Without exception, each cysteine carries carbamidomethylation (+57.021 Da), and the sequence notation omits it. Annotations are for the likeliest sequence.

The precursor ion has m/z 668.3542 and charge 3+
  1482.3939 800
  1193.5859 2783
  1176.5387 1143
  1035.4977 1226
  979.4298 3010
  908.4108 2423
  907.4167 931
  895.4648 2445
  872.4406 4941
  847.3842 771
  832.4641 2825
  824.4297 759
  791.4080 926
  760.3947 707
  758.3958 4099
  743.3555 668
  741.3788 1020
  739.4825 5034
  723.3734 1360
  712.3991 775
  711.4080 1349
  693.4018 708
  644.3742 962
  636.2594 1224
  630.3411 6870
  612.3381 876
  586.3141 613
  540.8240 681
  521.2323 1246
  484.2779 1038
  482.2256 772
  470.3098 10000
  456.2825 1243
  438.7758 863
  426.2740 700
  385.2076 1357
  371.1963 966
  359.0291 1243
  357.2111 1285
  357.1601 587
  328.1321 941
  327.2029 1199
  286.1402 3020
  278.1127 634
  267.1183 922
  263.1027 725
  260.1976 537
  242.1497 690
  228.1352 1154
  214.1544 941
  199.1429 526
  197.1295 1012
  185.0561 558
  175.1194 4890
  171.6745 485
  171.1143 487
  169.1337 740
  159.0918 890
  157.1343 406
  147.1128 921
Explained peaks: 175.12 y1 +R, 470.31 y4 +PVV, 630.34 y5 +C, 758.40 y6 +Q, 872.44 y7 +N, 1035.50 y8 +Y, 1193.59 y10 +GT, 760.39 y13++ +QVV, 171.11 b2 +LG, 286.14 b3 +D, 385.21 b4 +V, 484.28 b5 +V, 612.34 b6 +Q, 711.41 b7 +V, 741.38 y6-NH3, 371.20 y6-NH3++, 1176.54 y10-NH3, 693.40 b7-H2O, 456.28 a5, 169.13 int PV-CO, 197.13 int PV, 199.14 int VV, 228.14 int VQ, 278.11 int YN, 327.20 int VVQ, 357.16 int CPV, 426.27 int VVQV
Potential peptides: {"LGDVVQVVGTYNQCPVVR": "99%"}
Mods: only the fixed ones
Intensity explained: 58%
Bond coverage: 13 of 17
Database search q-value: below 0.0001
Organism: Mus musculus
Measured neutral mass: 2002.041 Da

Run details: Species of origin: Mus musculus. Sample conditions: strain: RENCA; tumor type: renal cancer; extract: membrane-enriched fraction. Digestion enzyme: trypsin. Recorded with HCD fragmentation (instrument: Q Exactive).